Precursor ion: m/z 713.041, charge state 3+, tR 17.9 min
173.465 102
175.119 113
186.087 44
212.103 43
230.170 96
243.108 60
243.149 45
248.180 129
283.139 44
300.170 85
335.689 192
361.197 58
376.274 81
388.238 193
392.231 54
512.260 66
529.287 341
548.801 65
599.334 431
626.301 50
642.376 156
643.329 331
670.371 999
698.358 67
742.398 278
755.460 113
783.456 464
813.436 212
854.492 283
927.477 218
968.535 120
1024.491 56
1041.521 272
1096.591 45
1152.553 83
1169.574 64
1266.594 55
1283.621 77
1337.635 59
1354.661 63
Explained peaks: 175.119 = y1 +R, 361.197 = y2 +W, 529.287 = y4 +PA, 643.329 = y5 +N, 742.398 = y6 +V, 813.436 = y7 +A, 927.477 = y8 +N, 1041.521 = y9 +N, 1169.574 = y10 +Q, 1283.621 = y11 +N, 1354.661 = y12 +A, 388.238 = b2 +(tmt)-SA, 599.334 = b4 +PN, 670.371 = b5 +A, 783.456 = b6 +I, 854.492 = b7 +A, 968.535 = b8 +N, 1096.591 = b9 +Q, 512.260 = y4-NH3, 626.301 = y5-NH3, 1024.491 = y9-NH3, 1152.553 = y10-NH3, 1266.594 = y11-NH3, 1337.635 = y12-NH3, 642.376 = a5, 755.460 = a6, 186.087 = int. NA, 212.103 = int. PN, 243.108 = int. NQ, 283.139 = int. APN, 230.170 = tag ion
First choice: (tmt)-SAPNAIANQNNAVNPAWR (prob. 99%)
Formula: C89[13C]4H146N29[15N]O28 | Monoisotopic mass: 2136.1027 Da | Backbone bonds with an ion: 14 of 17 | Taxon: Chaetomium thermophilum

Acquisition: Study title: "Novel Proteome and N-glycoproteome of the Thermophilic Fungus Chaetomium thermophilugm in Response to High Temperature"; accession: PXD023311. Origin (species): Thermochaetoides thermophila. The sample: strain: CGMCC 3.17990; material: mycelium; medium: CCM medium; time: 3 days growth; temperature: 30, 50 and 55 °C mixed in one TMT set; fraction: 18. Enzymatic digestion was performed using trypsin. Instrument = Q Exactive Plus; fragmentation = HCD.